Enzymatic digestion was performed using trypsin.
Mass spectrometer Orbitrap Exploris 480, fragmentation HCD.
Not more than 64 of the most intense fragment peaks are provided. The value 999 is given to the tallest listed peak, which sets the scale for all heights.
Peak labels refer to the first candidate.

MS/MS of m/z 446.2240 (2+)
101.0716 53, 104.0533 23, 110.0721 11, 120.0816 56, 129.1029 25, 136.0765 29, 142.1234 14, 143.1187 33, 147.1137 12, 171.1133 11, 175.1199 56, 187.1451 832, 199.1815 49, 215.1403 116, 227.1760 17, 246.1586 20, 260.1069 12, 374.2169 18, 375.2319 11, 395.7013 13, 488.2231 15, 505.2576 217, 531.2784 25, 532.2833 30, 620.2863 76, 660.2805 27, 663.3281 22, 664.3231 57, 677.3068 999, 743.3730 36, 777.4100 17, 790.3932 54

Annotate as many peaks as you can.
y1 175.1199 | y2 246.1586 | y3 374.2169 | y4 505.2576 | y5 620.2863 | y6 677.3068 | y7 790.3932 | y7²⁺ 395.7013 | b2 215.1403 | y6-NH3 660.2805 | a2 187.1451 | internal LG-CO 143.1187 | internal LG 171.1133 | internal MQ 260.1069 | Imm-Q 101.0716 | Imm-M 104.0533

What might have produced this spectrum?
TLGDMQAR
Probability: 99%

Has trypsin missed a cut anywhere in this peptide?
Missed cleavages: none.

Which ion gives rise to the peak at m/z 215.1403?
m/z 215.1403 corresponds to b2, i.e. the first 2 residues (TL), charge 1+.